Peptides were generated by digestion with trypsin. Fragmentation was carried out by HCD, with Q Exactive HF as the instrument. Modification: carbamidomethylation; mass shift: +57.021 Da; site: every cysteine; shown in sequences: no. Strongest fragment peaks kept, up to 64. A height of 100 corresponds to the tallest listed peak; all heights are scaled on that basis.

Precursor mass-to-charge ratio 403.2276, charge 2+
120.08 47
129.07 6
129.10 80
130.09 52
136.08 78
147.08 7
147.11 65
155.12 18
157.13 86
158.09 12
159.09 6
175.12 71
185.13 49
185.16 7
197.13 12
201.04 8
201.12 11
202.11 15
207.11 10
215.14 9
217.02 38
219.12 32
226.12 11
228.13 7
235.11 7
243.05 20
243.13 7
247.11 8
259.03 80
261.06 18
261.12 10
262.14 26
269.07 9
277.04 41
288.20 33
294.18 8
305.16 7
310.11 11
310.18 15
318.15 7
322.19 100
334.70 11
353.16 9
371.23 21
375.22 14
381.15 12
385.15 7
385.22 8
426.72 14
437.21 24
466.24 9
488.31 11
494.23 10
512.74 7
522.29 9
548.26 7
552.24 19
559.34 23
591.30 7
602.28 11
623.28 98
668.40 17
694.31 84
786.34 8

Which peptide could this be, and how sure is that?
{"M(ox)VALLDK": "high"}

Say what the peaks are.
y1+ 147.11
y2+ 262.14
y3+ 375.22
y4+ 488.31
y5+ 559.34
b2+ 247.11
b3+ 318.15
y1-H2O+ 129.10
y1-NH3+ 130.09
a2+ 219.12
precursor-CH4SO++ 371.23

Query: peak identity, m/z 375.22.
The ion y3+ accounts for m/z 375.22: the last 3 residues (LDK), charge 1+.